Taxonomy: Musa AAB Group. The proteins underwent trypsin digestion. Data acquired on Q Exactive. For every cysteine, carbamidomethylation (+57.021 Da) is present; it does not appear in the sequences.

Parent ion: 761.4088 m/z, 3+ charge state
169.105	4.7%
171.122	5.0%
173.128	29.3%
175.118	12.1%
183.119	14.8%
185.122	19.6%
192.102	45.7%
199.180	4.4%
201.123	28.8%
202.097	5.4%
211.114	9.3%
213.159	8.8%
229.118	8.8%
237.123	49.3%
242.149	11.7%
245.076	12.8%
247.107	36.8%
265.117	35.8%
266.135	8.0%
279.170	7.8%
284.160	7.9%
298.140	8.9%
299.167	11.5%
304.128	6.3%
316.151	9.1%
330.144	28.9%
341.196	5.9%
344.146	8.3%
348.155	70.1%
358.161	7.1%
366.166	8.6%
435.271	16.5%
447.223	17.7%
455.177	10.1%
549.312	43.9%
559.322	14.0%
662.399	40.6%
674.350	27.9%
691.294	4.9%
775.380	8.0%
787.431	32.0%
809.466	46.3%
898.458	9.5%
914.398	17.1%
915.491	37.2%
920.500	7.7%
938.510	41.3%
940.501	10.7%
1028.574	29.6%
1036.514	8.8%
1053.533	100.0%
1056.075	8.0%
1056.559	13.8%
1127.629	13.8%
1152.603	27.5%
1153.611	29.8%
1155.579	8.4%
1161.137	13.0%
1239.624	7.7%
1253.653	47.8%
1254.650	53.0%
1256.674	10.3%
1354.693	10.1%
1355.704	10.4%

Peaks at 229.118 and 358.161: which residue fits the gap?
The gap is 129.043, which matches glutamate (E), residue mass 129.043.

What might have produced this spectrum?
EVEDLEAAGIQVIQIDEAALR - probable

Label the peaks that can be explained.
175.118 y1; 559.322 y5; 674.350 y6; 787.431 y7; 915.491 y8; 1028.574 y9; 1127.629 y10; 229.118 b2; 358.161 b3; 914.398 b9; 898.458 y8-NH3; 455.177 b4-H2O; 201.123 a2

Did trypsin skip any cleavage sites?
Missed cleavages: none.

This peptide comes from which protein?
5-methyltetrahydropteroyltriglutamate--homocysteine S-methyltransferase (GSMUA_135260.1, A0A804IV83, Musa acuminata), residues 591 to 611; the same sequence is also encoded elsewhere (other genes: 5).

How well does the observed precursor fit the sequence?
That is an error of +10.7 ppm, since the calculated m/z is 761.4007.